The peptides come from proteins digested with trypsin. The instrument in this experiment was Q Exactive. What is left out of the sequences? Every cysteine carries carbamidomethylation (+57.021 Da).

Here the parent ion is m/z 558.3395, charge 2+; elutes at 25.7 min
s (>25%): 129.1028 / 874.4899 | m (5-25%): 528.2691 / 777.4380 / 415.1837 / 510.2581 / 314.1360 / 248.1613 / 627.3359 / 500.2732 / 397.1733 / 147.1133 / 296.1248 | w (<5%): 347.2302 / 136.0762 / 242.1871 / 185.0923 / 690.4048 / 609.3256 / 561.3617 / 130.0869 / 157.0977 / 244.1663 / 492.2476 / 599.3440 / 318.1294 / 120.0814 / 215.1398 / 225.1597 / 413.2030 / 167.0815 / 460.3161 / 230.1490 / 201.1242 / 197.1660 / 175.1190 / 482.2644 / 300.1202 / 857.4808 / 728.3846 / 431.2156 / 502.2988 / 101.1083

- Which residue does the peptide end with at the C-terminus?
  Lysine [K].

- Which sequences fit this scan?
  LKPSETLVTK (prob. 99%)

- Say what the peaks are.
  147.1133 -> y1, 248.1613 -> y2, 347.2302 -> y3, 460.3161 -> y4, 561.3617 -> y5, 690.4048 -> y6, 777.4380 -> y7, 874.4899 -> y8, 242.1871 -> b2, 129.1028 -> y1-H2O, 130.0869 -> y1-NH3, 230.1490 -> y2-H2O, 225.1597 -> b2-NH3, 296.1248 -> internal PSE-H2O, 300.1202 -> internal SET-H2O, 314.1360 -> internal PSE, 318.1294 -> internal SET, 415.1837 -> internal PSET, 431.2156 -> internal SETL, 528.2691 -> internal PSETL, 627.3359 -> internal PSETLV, 101.1083 -> imm. K